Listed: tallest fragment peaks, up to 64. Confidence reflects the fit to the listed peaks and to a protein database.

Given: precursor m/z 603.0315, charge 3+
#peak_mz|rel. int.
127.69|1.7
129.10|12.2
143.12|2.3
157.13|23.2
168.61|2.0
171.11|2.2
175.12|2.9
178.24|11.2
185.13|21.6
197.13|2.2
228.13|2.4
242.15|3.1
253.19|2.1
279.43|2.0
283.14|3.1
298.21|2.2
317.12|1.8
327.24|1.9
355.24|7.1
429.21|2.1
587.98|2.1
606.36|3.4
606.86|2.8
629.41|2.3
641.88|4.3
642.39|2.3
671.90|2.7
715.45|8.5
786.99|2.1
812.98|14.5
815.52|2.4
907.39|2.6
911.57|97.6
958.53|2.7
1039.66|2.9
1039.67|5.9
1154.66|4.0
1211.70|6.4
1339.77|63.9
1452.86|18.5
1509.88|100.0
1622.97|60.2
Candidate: ALLGLGAGDKPVLSQVLR 99%
Modified residues: none | Precursor mass error: -0.0 ppm | Matched intensity: 84% | Cleavages seen: 10 of 17 | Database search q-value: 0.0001
Fragment ions:
* 143.12 = internal LG-CO
* 157.13 = a2
* 171.11 = internal LG
* 175.12 = y1
* 185.13 = b2
* 197.13 = internal PV
* 228.13 = internal QV
* 242.15 = internal LGA
* 298.21 = b3
* 327.24 = a4
* 355.24 = b4
* 606.36 = y11++
* 641.88 = y12++
* 715.45 = y6
* 911.57 = y8
* 1039.66 = y9
* 1211.70 = y11
* 1339.77 = y13
* 1452.86 = y14
* 1509.88 = y15
* 1622.97 = y16

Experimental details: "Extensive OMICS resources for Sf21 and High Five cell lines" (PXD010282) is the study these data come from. Organisms in this study: Spodoptera frugiperda and Trichoplusia ni. Sample conditions: strain: High Five; material: cells; extract: tryptic peptides, high pH reversed-phase prefractionated; method: MaxQuant Andromeda peak list, HCD FTMS. Proteolysis was carried out with trypsin. Fragment m/z values are singly charged equivalents where a charge could be assigned, and as recorded otherwise.